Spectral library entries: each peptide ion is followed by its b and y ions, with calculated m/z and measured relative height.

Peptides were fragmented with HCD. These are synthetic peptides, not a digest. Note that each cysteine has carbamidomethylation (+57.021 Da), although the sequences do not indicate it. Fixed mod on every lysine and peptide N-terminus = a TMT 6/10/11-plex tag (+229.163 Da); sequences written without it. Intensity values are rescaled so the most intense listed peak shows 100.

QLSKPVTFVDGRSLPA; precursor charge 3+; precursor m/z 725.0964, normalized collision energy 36
120.081 = 3 imm F
187.108 = 48 y2
300.192 = 2 y3
358.229 = 32 b1
458.305 = 65 b4 2+
471.313 = 15 b2
506.831 = 5 b5 2+
556.366 = 31 b6 2+
558.345 = 10 b3
600.346 = 100 y6
606.889 = 26 b7 2+
680.424 = 22 b8 2+
715.373 = 10 y7
729.958 = 14 b9 2+
787.471 = 78 b10 2+
808.472 = 7 y13 2+
814.442 = 10 y8
815.982 = 7 b11 2+
851.988 = 17 y14 2+
908.530 = 24 y15 2+
937.549 = 2 b13 2+
961.510 = 14 y9
994.091 = 6 b14 2+
1062.558 = 22 y10
1111.724 = 1 b6
1161.626 = 5 y11
1258.679 = 47 y12

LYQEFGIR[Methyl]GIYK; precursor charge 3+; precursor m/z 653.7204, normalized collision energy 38
270.173 = 3 y2 2+
343.254 = 100 b1
376.276 = 57 y1
440.284 = 4 y5 2+
496.826 = 4 y6 2+
506.318 = 39 b2
525.337 = 6 y7 2+
539.339 = 81 y2
598.871 = 62 y8 2+
625.858 = 13 b8 2+
634.376 = 36 b3
652.423 = 21 y3
663.393 = 11 y9 2+
709.445 = 98 y4
710.911 = 7 b10 2+
727.422 = 18 y10 2+
763.419 = 62 b4
792.443 = 5 b11 2+
808.954 = 32 y11 2+
910.487 = 13 b5
967.509 = 47 b6
1080.593 = 14 b7

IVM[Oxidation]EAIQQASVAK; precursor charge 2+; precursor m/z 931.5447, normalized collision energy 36
343.254 = 100 b1
376.276 = 64 y1
442.323 = 57 b2
447.313 = 67 y2
546.381 = 23 y3
589.358 = 8 b3
633.413 = 41 y4
704.450 = 39 y5
718.401 = 15 b4
789.438 = 24 b5
832.509 = 25 y6
902.522 = 14 b6
960.568 = 32 y7
1030.580 = 7 b7
1073.652 = 16 y8
1144.689 = 14 y9
1158.639 = 4 b8
1229.676 = 3 b9
1273.731 = 8 y10
1316.708 = 2 b10
1519.835 = 1 y12

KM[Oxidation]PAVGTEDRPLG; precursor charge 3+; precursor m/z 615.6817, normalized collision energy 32
189.123 = 4 y2
286.176 = 43 y3
294.218 = 40 b1 2+
367.735 = 31 b2 2+
442.277 = 67 y4
451.780 = 38 b4 2+
501.315 = 35 b5 2+
529.825 = 11 b6 2+
556.291 = 4 y11 2+
557.304 = 55 y5
580.349 = 22 b7 2+
587.428 = 17 b1
644.870 = 36 b8 2+
686.347 = 9 y6
702.384 = 32 b9 2+
787.394 = 11 y7
844.416 = 100 y8
943.484 = 35 y9
1014.521 = 8 y10
1111.574 = 41 y11

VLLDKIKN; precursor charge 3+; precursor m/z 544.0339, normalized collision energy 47
329.239 = 100 b1
442.323 = 61 b2
480.834 = 25 y4 2+
490.319 = 39 y2
514.349 = 21 b5 2+
538.347 = 12 y5 2+
555.407 = 22 b3
570.891 = 7 b6 2+
594.889 = 7 y6 2+
603.403 = 18 y3
651.431 = 10 y7 2+
670.434 = 65 b4

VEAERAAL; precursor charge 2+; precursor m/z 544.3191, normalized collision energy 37
132.102 = 29 y1
203.139 = 28 y2
274.176 = 2 y3
329.239 = 14 b1
407.735 = 100 b5 2+
430.277 = 16 y4
443.253 = 67 b6 2+
458.281 = 20 b2
478.772 = 49 b7 2+
529.318 = 21 b3
559.320 = 3 y5
630.357 = 19 y6
658.361 = 19 b4
759.400 = 19 y7
814.462 = 19 b5
885.499 = 15 b6
956.536 = 7 b7

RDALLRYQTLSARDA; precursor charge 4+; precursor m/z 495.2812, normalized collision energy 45
181.095 = 9 y3 2+
193.639 = 32 b1 2+
205.082 = 12 y2
251.153 = 72 b2 2+
286.671 = 19 b3 2+
318.873 = 16 b6 3+
343.213 = 32 b4 2+
361.183 = 19 y3
373.228 = 2 b7 3+
399.755 = 29 b5 2+
415.914 = 7 b8 3+
432.220 = 25 y4
449.596 = 18 b9 3+
487.291 = 7 b10 3+
501.298 = 8 b2
516.302 = 11 b11 3+
519.252 = 100 y5
539.981 = 4 b12 3+
559.338 = 36 b7 2+
572.335 = 4 b3
590.807 = 2 y10 2+
623.367 = 4 b8 2+
632.336 = 27 y6
647.349 = 8 y11 2+
673.891 = 8 b9 2+
685.419 = 8 b4
703.891 = 10 y12 2+
730.433 = 5 b10 2+
733.384 = 16 y7
739.410 = 6 y13 2+
773.949 = 4 b11 2+
796.923 = 2 y14 2+
798.503 = 6 b5
809.467 = 2 b12 2+
861.442 = 4 y8
1024.506 = 5 y9